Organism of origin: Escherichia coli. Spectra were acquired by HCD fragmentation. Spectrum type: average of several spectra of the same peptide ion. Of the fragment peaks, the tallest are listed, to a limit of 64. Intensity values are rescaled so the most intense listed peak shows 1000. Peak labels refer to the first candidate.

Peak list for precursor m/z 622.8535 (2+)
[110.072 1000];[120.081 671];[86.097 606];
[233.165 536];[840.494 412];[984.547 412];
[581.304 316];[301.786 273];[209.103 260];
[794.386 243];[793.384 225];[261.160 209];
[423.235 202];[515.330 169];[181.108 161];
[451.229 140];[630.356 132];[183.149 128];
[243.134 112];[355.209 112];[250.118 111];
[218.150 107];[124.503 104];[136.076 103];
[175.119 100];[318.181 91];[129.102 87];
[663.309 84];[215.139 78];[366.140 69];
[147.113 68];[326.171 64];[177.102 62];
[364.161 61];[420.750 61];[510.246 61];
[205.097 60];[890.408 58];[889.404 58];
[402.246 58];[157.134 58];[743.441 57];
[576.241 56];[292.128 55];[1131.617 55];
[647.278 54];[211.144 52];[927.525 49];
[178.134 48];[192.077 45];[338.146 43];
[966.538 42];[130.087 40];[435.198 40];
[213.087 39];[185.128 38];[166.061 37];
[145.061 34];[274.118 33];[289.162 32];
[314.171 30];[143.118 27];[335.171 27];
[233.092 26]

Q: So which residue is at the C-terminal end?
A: R, arginine.

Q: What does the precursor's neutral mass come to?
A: 1243.692 Da, calculated as (m/z − 1.00728) × 2.

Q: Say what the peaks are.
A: 175.119 y1 +R; 289.162 y2 +N; 402.246 y3 +L; 515.330 y4 +I; 630.356 y5 +D; 743.441 y6 +I; 840.494 y7 +P; 420.750 y7^2; 927.525 y8 +S; 984.547 y9 +G; 1131.617 y10 +F; 261.160 b2 +LF; 318.181 b3 +G; 966.538 y9-H2O; 233.165 a2; 145.061 int(GS); 177.102 int(FG-CO); 183.149 int(PI-CO); 205.097 int(FG); 211.144 int(PI); 274.118 int(FGS-H2O); 292.128 int(FGS); 326.171 int(PID); 86.097 immonium L/I; 120.081 immonium F

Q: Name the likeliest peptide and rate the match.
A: LFGSPIDILNR, 99%

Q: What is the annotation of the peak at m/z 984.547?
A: Peak at m/z 984.547, assigned y9: the last 9 residues (GSPIDILNR), charge 1+.

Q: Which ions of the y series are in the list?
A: y1, y2, y3, y4, y5, y6, y7, y8, y9 and y10.

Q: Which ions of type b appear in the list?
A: b2 and b3.

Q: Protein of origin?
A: Galactofuranose transporter permease protein YtfT (ytfT, P39328), residues 52 to 62.